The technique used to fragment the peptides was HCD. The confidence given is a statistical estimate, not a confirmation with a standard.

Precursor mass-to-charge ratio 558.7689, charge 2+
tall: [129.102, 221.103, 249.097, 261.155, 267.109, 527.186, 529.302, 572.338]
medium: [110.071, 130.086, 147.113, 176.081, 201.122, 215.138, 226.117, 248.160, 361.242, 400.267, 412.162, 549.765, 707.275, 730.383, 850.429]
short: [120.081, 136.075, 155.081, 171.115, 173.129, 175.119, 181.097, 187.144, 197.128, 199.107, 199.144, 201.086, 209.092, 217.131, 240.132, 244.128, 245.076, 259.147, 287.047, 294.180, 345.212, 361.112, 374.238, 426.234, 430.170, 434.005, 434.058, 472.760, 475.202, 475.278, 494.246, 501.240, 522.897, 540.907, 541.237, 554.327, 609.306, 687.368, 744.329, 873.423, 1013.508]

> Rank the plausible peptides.
- EHYDPTINK: 99%

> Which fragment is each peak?
249.097 = b2-H2O, 572.338 = y5, 129.102 = y1-H2O, 527.186 = b4-H2O, 261.155 = y2, 267.109 = b2, 147.113 = y1, 110.071 = imm(H), 850.429 = y7, 412.162 = b3-H2O, 130.086 = y1-NH3, 549.765 = precursor-H2O(2+), 215.138 = internal-TI, 374.238 = y3, 136.075 = imm(Y), 554.327 = y5-H2O, 430.170 = b3, 687.368 = y6, 494.246 = y8(2+), 244.128 = y2-NH3, 426.234 = internal-PTIN, 187.144 = internal-TI-CO, 197.128 = internal-TI-H2O, 199.107 = internal-PT, 181.097 = internal-PT-H2O